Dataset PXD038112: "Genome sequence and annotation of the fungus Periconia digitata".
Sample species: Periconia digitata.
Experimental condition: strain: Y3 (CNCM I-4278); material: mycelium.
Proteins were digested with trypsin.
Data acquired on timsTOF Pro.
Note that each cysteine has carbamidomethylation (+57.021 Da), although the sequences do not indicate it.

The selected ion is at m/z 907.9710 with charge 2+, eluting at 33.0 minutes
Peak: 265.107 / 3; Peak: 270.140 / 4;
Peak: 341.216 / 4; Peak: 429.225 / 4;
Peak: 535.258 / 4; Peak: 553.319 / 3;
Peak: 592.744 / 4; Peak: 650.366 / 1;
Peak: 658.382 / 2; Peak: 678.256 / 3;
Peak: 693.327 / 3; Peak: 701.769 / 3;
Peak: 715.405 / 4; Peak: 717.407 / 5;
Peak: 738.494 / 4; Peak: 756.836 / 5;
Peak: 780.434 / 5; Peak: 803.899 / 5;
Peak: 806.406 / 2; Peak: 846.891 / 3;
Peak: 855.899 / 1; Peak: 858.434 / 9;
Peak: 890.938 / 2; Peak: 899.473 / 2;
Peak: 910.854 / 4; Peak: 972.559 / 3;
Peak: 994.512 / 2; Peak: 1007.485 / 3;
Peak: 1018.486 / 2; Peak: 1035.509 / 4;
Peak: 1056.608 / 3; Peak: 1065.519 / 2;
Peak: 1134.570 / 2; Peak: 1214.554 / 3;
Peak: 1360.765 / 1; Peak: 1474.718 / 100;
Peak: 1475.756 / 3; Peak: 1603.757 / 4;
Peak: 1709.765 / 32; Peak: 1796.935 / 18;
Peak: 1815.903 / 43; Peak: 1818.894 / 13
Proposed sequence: VLQPGWVQTDMGTLAAK
Match probability: 85%
Alternatives: nothing close
Mods: none | Formula: C81H131N21O24S | Calculated mass: 1813.9397 Da | Bond coverage: 5 of 16 | Observed mass: 1813.927 Da | Order taken from the database: L2-Q3, P4-W6, Q8-T9, D10-K17
Peak annotations: 1474.718 is y14, 858.434 is y16++, 780.434 is b7, 341.216 is b3, 1035.509 is y10, 1018.486 is y10-NH3, 899.473 is p-NH3++, 806.406 is y8, 1134.570 is y11